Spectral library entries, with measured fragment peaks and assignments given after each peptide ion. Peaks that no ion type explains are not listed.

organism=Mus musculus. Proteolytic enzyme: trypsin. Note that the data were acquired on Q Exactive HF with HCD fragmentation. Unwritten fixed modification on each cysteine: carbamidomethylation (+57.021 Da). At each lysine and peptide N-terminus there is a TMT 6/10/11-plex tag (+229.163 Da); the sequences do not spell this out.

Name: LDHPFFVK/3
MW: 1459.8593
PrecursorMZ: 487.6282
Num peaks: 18
120.0810 16 imm F
217.1335 43 int PF-CO
230.1702 35 intact tag
245.1284 17 int PF
267.1491 4 int FF-CO
295.1439 3 int FF
298.1737 5 b3^2
315.2589 7 a1
343.2537 11 b1
376.2751 40 y1
392.1967 4 int PFF
458.2808 100 b2
475.3438 31 y2
567.3450 26 a3
577.3292 4 b3-H2O
595.3401 44 b3
622.4124 30 y3
769.4802 13 y4
Confidence: 99%

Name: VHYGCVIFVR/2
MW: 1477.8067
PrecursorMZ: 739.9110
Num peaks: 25
120.0810 9 imm F
133.0431 7 imm C(cam)
136.0756 8 imm Y
158.0924 11 y1-NH3
175.1190 36 y1
218.0595 3 int GC
230.1703 100 intact tag
247.1443 3 int FV
273.1346 11 int HY-CO
301.1293 12 int HY
301.2433 32 a1
317.1277 8 int GCV
329.2380 29 b1
381.1225 7 int YGC
404.2296 3 y3-NH3
423.7096 7 b5^2
438.3029 6 a2
466.2970 17 b2
518.1808 7 int HYGC
534.3390 3 y4
686.3831 7 b4
846.4136 12 b5
850.4609 14 y7
1013.5238 18 y8
1150.5824 15 y9
Confidence: 99%

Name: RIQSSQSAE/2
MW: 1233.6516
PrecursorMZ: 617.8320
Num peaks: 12
148.0604 100 y1
219.0974 34 y2
230.1703 47 intact tag
386.2710 29 b1
465.2719 42 b6^2
482.3293 19 b2-NH3
499.7825 18 b7-H2O^2
508.7884 26 b7^2
610.3875 52 b3-NH3
697.4183 29 b4-NH3
784.4526 21 b5-NH3
801.4778 25 b5
Confidence: 99%